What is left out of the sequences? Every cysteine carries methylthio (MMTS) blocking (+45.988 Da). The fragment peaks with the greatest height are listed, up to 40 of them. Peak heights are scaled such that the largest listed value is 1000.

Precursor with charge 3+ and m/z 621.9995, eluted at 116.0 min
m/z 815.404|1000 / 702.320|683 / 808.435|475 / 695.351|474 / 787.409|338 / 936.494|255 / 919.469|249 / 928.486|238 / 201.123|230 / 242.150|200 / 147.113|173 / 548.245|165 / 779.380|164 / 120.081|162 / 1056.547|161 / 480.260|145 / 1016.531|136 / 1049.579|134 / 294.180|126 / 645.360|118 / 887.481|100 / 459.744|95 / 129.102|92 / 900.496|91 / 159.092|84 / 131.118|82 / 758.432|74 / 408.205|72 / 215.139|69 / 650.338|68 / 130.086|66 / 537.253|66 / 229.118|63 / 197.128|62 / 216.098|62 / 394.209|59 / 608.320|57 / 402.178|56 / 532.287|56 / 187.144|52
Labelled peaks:
y1 +K	147.113
y2 +F	294.180
y3 +W	480.260
y4 +Q	608.320
y5 +S	695.351
y6 +L	808.435
y7 +Q	936.494
y8 +L	1049.579
b4	548.245
b6 +PG	702.320
b7 +I	815.404
b7++	408.205
b8 +L	928.486
b9 +Q	1056.547
y1-H2O	129.102
y1-NH3	130.086
y7-NH3	919.469
y7-H2O++	459.744
b3-NH3	402.178
a7	787.409
a8	900.496
int. LS	201.123
int. SQ	216.098
int. LQ	242.150
imm. F	120.081
imm. W	159.092
Shortlist:
  DRFEPGILQLSQWFK | near certain
PTMs: none
Chemical formula: C88H130N22O23
Precursor error: +4.7 ppm
Cleavages seen: 10 of 14
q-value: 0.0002
Order taken from the database: D1-E4, P5-G6

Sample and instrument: Sample organism: Rattus norvegicus. Sample conditions: strain: BXH6 recombinant inbred; material: liver; genotype: Tuft1 nonsense mutant. Protein cleavage by trypsin. Precursors were fragmented using HCD; instrument: Orbitrap Exploris 480.